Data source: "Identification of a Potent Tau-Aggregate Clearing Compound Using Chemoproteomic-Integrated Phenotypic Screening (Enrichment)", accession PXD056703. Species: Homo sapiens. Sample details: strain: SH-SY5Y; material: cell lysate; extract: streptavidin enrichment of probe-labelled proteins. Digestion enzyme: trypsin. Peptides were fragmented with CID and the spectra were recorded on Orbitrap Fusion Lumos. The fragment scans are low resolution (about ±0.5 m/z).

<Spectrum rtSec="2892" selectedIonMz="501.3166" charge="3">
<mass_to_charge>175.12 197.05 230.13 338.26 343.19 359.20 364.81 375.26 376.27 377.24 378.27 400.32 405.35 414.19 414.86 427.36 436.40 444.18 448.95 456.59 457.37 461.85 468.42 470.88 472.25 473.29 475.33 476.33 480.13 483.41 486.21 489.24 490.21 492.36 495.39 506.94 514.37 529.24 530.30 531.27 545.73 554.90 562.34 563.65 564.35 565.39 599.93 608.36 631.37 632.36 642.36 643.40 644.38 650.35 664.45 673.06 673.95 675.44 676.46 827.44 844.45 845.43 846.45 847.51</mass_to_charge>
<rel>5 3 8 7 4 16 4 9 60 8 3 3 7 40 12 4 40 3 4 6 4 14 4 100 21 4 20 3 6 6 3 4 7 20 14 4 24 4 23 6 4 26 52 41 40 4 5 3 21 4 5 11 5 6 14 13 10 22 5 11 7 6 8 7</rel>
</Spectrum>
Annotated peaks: y4²⁺ at 338.26, y1-NH3 at 359.20, b5²⁺ at 364.81, y1 at 376.27, y1+i at 377.24, b6²⁺ at 414.19, y6²⁺ at 436.40, b7-H2O²⁺ at 461.85, b7²⁺ at 470.88, y9³⁺ at 472.25, y2 at 475.33, y2+i at 476.33, precursor-H2O³⁺ at 495.39, b8²⁺ at 514.37, b9-H2O²⁺ at 554.90, y3 at 562.34, b9²⁺ at 563.65, b4 at 631.37, b4+i at 632.36, y4 at 675.44, y4+i at 676.46, b6 at 827.44
Ranking:
1) SK(tmt)GEPVISVK(tmt), 99%
Chemical formula: C62[13C]8H122N14[15N]2O19
Matched intensity: 63%
Taxon: Homo sapiens
Order not fixed by the main ion series: K2-E4